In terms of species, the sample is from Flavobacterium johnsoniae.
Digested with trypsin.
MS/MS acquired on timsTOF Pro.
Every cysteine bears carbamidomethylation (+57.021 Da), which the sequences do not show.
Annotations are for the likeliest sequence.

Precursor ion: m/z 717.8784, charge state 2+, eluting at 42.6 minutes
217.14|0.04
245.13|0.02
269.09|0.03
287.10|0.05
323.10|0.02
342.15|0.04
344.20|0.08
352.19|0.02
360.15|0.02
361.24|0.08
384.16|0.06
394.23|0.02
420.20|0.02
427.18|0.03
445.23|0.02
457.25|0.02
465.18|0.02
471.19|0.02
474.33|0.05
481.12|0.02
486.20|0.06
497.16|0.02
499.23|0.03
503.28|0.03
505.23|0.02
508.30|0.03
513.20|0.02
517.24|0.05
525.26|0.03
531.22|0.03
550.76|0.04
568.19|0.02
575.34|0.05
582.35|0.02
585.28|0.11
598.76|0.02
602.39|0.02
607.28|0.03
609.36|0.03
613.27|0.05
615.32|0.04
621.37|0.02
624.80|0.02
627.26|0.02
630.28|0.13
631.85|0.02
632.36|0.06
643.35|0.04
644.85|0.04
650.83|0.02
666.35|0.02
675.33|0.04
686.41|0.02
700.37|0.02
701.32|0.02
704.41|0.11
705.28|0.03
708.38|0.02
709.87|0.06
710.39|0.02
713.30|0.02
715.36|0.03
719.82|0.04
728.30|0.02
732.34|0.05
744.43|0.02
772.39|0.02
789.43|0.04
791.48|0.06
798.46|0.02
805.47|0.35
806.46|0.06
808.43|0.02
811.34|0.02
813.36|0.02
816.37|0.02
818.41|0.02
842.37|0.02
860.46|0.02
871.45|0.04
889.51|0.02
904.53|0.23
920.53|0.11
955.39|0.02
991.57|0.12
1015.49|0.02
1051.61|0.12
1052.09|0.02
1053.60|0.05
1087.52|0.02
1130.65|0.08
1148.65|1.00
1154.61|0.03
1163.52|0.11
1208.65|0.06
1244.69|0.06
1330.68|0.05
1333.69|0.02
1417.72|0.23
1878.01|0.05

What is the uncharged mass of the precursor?
It comes to 1433.742 Da, via (m/z − 1.00728) × 2.

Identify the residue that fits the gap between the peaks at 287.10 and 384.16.
The step is 97.06; proline (P) has residue mass 97.05 and matches it.

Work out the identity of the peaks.
internal PF 245.13 | b3-H2O 269.09 | b3 287.10 | y6-NH3 2+ 344.20 | y3 361.24 | b4 384.16 | y7-H2O 2+ 394.23 | y4 474.33 | b5 531.22 | b6-NH3 613.27 | b6 630.28 | y11 2+ 631.85 | internal PFVTTE 675.33 | y6-H2O 686.41 | y6 704.41 | y7 805.47 | y8 904.53 | y9 1051.61 | y10-H2O 1130.65 | y10 1148.65 | y11-H2O 1244.69

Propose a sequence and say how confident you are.
DGNPFVTTEITLK
ID confidence: 0.99
Competing matches: none close

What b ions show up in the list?
b3, b4, b5 and b6.